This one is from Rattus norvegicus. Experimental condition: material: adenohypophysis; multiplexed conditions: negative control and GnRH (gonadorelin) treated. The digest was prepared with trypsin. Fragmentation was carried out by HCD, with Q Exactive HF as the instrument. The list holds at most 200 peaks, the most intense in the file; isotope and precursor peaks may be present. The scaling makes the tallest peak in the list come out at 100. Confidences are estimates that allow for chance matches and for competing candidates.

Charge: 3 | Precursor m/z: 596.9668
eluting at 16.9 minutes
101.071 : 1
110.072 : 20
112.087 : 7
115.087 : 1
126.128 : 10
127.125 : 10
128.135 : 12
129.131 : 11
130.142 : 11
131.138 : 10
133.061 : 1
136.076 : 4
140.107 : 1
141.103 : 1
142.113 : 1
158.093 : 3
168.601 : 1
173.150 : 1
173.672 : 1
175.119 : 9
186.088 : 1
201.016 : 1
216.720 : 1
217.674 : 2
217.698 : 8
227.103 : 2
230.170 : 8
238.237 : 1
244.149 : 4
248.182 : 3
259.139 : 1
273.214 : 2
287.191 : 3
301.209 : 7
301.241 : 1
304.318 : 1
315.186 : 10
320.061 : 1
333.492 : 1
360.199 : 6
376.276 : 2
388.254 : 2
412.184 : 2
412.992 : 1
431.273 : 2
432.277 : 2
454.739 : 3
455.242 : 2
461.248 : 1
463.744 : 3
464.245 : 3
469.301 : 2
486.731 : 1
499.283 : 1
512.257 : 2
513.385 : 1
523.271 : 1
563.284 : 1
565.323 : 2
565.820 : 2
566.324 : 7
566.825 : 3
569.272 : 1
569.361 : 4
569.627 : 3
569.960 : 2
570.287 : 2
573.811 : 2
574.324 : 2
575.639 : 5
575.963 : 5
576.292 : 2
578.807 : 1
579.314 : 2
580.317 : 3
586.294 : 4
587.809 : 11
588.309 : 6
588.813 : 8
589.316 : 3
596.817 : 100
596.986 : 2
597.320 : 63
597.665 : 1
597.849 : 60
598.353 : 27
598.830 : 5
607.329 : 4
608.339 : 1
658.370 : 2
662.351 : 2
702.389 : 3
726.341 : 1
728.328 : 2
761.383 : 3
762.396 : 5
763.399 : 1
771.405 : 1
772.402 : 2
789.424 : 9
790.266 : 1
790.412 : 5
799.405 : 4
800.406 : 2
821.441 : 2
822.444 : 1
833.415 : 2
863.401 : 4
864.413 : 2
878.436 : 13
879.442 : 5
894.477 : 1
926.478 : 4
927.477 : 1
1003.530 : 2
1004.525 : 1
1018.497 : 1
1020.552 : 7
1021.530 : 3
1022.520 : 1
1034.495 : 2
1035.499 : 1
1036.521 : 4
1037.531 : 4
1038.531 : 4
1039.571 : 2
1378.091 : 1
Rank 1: (tmt)-WM(ox)YHHSQLQGTR
Probability correct: 0.99
Modifications: a TMT 6/10/11-plex tag on the N-terminus and oxidation on M2
Formula: C76[13C]4H118N23[15N]O21S
Monoisotopic mass: 1787.8729 Da
Explained intensity: 25%
Bonds covered: 8 of 11
Assigned peaks:
101.07	imm. Q
110.07	imm. H
112.09	imm. R-NH3
126.13	reporter ion
127.13	reporter ion
128.14	reporter ion
129.13	reporter ion
130.14	reporter ion
131.14	reporter ion
136.08	imm. Y
158.09	y1-NH3
175.12	y1
230.17	whole tag
259.14	y2-NH3
388.25	a1
454.74	y8-H2O++
455.24	y8-H2O++ M+1
461.25	y4
463.74	y8++
464.25	y8++ M+1
499.28	b2-CH4SO
523.27	y9-H2O++
563.28	b2
574.32	y5
662.35	b3-CH4SO
702.39	y6
726.34	b3
771.41	y7-H2O
772.40	y7-NH3
789.42	y7
799.41	b4-CH4SO
800.41	b4-CH4SO M+1
863.40	b4
926.48	y8
927.48	y8 M+1